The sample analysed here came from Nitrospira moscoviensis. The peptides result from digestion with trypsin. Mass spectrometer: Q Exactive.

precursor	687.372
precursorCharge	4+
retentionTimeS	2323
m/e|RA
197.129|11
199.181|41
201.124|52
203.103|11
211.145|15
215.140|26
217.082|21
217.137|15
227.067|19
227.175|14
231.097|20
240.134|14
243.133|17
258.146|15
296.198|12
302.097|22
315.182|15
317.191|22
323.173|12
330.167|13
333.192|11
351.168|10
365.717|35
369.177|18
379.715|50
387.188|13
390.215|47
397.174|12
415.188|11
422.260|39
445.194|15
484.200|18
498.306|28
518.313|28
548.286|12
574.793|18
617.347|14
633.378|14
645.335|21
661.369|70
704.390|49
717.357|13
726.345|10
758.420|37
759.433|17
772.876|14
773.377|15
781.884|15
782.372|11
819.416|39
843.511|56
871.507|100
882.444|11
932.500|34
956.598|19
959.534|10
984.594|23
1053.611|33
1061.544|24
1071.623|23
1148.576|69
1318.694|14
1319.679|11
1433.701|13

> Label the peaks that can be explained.
y2	333.192
y3	390.215
y4	518.313
y5	704.390
y6	819.416
y7	932.500
y8	1061.544
y9	1148.576
y9 2+	574.793
y11	1318.694
y12	1433.701
y12 2+	717.357
y13 2+	781.884
b2	227.175
b4	498.306
b5	661.369
b6	758.420
b6 2+	379.715
b7	871.507
b8	984.594
b9	1071.623
y2-H2O	315.182
y13-H2O 2+	772.876
y13-NH3 2+	773.377
b9-H2O	1053.611
a2	199.181
a5	633.378
a7	843.511
a8	956.598
LS internal	201.124
PI internal	211.145
IE-CO internal	215.140
SE internal	217.082
GLS-H2O internal	240.134
IE internal	243.133
GLS internal	258.146
EDG internal	302.097
SIE internal	330.167
GLSE internal	387.188
SIED internal	445.194
LDRY internal	548.286

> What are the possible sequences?
LLDRYPILSIEDGLSELDWKGWK
ID confidence: very high